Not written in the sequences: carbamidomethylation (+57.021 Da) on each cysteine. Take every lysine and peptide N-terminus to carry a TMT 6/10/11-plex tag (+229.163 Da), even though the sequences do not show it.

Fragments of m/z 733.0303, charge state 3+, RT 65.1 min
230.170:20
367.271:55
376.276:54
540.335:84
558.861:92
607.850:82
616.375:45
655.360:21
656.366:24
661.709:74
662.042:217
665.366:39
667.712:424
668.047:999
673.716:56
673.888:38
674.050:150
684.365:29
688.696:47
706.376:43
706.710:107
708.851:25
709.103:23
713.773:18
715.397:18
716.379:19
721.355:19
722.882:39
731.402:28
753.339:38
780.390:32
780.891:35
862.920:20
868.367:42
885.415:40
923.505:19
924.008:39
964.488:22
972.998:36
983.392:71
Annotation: 376.28 y1; 367.27 y2^2; 607.85 y6^2; 665.37 y7^2; 722.88 y8^2; 780.39 y9^2; 753.34 b4; 868.37 b5; 983.39 b6; 558.86 y6-H3PO4^2; 616.38 y7-H3PO4^2; 673.89 y8-H3PO4^2; 731.40 y9-H3PO4^2; 540.34 b3-H3PO4; 655.36 b4-H3PO4; 885.42 b6-H3PO4; 230.17 whole tag; 780.89 y9^2 13C
Ranking: {"INT[+79.9663]DDDLS[+79.9663]NSKK": "70%", "INT[+79.9663]DDDLSNS[+79.9663]KK": "30%"}
The peaks do not settle the modification site.
Neutral mass: 2196.069 Da

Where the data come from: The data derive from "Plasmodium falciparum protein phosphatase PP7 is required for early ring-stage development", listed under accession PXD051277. The sample was obtained from Plasmodium falciparum 3D7. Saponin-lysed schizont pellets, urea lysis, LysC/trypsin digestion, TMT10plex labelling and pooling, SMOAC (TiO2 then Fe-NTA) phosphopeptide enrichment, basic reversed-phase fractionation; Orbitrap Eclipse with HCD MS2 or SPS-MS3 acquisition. Protein cleavage by trypsin. Mass spectrometer Orbitrap Eclipse, fragmentation CID.